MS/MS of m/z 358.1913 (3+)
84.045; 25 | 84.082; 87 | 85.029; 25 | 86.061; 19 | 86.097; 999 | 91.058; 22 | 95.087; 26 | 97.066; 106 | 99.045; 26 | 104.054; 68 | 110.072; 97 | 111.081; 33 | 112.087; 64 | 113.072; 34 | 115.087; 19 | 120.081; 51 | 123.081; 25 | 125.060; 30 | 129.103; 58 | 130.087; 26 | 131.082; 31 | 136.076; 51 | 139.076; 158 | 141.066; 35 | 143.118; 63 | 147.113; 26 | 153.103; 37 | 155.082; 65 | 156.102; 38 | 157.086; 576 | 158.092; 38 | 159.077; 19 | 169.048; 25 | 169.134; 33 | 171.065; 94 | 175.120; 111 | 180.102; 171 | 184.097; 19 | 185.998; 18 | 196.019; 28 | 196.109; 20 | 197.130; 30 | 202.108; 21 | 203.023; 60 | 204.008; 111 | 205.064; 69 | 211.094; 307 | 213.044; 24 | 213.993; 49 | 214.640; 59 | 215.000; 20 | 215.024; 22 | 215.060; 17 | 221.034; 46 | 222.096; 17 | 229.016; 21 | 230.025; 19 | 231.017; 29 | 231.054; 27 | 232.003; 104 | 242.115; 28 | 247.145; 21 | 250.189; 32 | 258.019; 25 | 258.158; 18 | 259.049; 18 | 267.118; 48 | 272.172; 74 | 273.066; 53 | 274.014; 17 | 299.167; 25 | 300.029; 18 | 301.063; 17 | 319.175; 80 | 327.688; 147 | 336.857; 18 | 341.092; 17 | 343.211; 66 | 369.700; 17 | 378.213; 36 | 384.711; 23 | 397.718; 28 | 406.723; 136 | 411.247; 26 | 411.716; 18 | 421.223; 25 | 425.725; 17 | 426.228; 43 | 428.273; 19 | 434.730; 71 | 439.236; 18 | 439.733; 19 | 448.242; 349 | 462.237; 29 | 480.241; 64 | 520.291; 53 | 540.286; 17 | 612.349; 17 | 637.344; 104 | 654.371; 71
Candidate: IM(ox)GTPERPR (prob. 99%)
Molecular formula: C44H77N15O14S; Calculated monoisotopic mass: 1071.5495 Da; Error: +2.4 ppm; Residues the ladder does not order: P5-E6
Ions assigned:
imm. L/I 86.097
y8-CH4SO++ 448.242
y5++ 327.688
y7++ 406.723
y1 175.120
y5-NH3 637.344
y5-NH3++ 319.175
y2 272.172
y5 654.371
imm. M 104.054
y8++ 480.241
imm. R-NH3 112.087
y3++ 214.640
y1-NH3 158.092
y6++ 378.213
b2-CH4SO 197.130
y7-H2O++ 397.718
y3-NH3 411.247
imm. E-H2O 84.045
y3 428.273
prec-CH4SO+++ 336.857
y4-NH3 540.286
y6-NH3++ 369.700

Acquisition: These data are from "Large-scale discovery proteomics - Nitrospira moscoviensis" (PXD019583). organism=Nitrospira moscoviensis. Digestion of the proteins employed trypsin. The instrument in this experiment was Q Exactive.